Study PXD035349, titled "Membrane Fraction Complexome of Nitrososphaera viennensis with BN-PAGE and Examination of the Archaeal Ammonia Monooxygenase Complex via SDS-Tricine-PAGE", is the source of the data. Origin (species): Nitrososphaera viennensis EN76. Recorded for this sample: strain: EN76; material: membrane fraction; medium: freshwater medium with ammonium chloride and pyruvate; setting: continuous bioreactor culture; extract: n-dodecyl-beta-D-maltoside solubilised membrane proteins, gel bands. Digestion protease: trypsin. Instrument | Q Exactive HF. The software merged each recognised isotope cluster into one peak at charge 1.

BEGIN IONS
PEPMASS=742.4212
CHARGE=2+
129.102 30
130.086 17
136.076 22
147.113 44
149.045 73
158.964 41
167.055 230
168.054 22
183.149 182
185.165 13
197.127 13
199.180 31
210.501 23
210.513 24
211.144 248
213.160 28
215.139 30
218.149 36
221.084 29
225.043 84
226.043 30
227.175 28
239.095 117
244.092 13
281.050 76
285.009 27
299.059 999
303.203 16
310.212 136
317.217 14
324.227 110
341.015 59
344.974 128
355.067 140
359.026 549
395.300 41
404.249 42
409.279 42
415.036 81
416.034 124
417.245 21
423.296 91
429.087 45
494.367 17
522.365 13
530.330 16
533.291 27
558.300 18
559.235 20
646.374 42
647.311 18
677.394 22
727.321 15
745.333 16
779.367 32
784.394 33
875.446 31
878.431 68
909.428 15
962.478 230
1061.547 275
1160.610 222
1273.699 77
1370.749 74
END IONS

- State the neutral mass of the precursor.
  1482.828 Da [(m/z − 1.00728) × 2].

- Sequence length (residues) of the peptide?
  Its length is 14 residues.

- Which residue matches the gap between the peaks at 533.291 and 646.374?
  Taking the difference yields 113.083, in agreement with leucine or isoleucine (L/I), residue mass 113.084.

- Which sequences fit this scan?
  LPIVVSNDIESVAK, confident

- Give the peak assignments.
  147.113 -> y1; 218.149 -> y2; 317.217 -> y3; 404.249 -> y4; 533.291 -> y5; 646.374 -> y6; 875.446 -> y8; 962.478 -> y9; 1061.547 -> y10; 1160.610 -> y11; 1273.699 -> y12; 1370.749 -> y13; 211.144 -> b2; 324.227 -> b3; 423.296 -> b4; 522.365 -> b5; 129.102 -> y1-18; 130.086 -> y1-17; 183.149 -> a2; 395.300 -> a4; 494.367 -> a5; 310.212 -> internal PIV; 409.279 -> internal PIVV

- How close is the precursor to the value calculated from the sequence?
  -1.0 ppm, based on a calculated m/z of 742.4220.

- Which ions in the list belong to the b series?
  b2, b3, b4 and b5.